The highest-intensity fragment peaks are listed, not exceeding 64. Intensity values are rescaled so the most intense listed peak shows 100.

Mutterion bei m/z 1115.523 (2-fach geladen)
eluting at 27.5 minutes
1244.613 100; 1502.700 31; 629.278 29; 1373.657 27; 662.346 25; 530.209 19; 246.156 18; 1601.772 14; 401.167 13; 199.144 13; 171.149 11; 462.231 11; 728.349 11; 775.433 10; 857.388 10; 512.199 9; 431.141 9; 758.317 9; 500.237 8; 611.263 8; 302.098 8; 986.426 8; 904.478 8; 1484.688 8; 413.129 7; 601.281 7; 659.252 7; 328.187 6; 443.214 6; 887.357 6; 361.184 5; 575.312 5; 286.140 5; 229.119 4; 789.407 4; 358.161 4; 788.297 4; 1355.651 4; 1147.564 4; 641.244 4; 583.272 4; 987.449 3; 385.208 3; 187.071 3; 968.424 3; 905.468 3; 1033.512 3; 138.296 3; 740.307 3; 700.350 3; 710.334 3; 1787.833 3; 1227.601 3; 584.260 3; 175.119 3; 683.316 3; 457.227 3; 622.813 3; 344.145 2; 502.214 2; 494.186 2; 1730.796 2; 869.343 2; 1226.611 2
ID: VVEDGEVEEPNEEISLTDAR
Conf.: high, 99%
Not ruled out: none
Modified residues: none; Chemical formula: C92H148N24O40; Matched intensity: 83%; Bond coverage: 18 of 19; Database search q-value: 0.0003; From protein: Transcription termination/antitermination protein NusA (nusA, F0RCH8); Observed mass: 2229.031 Da; Peptide ends: one end was not made by the enzyme
Explained peaks:
1244.613,y11
1502.700,y13
629.278,b6
1373.657,y12
662.346,y6
246.156,y2
1601.772,y14
401.167,int VEDG
199.144,b2
171.149,a2
462.231,y4
728.349,b7
775.433,y7
857.388,b8
431.141,int EDGE
500.237,b5
611.263,b6-H2O
302.098,int EDG
986.426,b9
904.478,y8
1484.688,y13-H2O
601.281,a6
328.187,b3
443.214,b4
361.184,y3
575.312,y5
286.140,int GEV
229.119,int VE
358.161,int EVE
1355.651,y12-H2O
1147.564,y10
583.272,int PNEEI
187.071,int GE
968.424,b9-H2O
1033.512,y9
700.350,a7
710.334,b7-H2O
1787.833,y16
1227.601,y11-NH3
175.119,y1
622.813,y11(2+)
344.145,int VED
1730.796,y15
1226.611,y11-H2O

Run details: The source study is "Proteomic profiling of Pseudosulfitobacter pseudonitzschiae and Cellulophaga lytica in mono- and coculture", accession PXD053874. The study's record names Cellulophaga lytica and Pseudosulfitobacter pseudonitzschiae. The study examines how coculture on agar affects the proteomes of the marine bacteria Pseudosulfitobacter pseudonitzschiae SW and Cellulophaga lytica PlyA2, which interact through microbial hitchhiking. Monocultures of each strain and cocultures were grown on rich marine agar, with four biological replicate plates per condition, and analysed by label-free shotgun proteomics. Sample conditions: material: cells from agar colonies; medium: RMAR agar (1.2% agar). Cleavage enzyme: trypsin. Precursors were fragmented using HCD; instrument: Orbitrap Exploris 480.